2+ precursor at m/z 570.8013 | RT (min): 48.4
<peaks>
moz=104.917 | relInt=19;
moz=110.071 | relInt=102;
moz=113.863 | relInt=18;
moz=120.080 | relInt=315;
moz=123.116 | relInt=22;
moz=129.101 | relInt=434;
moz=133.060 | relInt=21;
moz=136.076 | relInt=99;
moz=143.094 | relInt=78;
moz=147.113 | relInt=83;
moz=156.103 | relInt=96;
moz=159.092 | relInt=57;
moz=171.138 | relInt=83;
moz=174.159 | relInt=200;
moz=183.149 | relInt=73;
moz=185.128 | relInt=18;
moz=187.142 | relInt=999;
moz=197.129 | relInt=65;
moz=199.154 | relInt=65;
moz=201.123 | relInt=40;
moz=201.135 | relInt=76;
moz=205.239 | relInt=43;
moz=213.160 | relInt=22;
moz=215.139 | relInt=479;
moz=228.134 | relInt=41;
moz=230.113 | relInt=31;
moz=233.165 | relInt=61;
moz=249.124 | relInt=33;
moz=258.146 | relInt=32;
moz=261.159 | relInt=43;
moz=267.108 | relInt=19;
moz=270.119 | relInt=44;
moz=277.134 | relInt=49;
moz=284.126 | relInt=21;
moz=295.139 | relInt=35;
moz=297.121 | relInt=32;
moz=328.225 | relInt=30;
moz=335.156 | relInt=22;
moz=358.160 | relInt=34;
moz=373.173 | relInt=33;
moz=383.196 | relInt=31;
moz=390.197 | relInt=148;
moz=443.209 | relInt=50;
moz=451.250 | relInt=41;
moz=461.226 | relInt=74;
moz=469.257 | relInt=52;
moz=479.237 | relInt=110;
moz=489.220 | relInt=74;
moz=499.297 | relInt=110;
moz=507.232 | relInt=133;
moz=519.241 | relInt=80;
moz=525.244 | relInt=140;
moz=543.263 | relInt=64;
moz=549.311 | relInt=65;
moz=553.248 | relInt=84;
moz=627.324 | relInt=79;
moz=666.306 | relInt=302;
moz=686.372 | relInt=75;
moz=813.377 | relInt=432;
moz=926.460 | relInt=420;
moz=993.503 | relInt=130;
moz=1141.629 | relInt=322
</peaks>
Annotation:
mz,ion
147.113,y1 +K
390.197,y3 +NE
519.241,y4 +E
666.306,y5 +F
813.377,y6 +F
926.460,y7 +L
215.139,b2 +TL
328.225,b3 +L
129.101,y1-18
258.146,y2-18
373.173,y3-17
197.129,b2-18
187.142,a2
233.165,int. LF-28
261.159,int. LF
120.080,immonium F
ID: TLLFFENEK
P(correct): 99%
Modifications: none
Elemental formula: C54H81N11O16
Precursor error: +1.6 ppm
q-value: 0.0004
Residues whose order the peaks leave open: T1-L2, N7-E8

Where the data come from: Proteins were proteolysed with trypsin.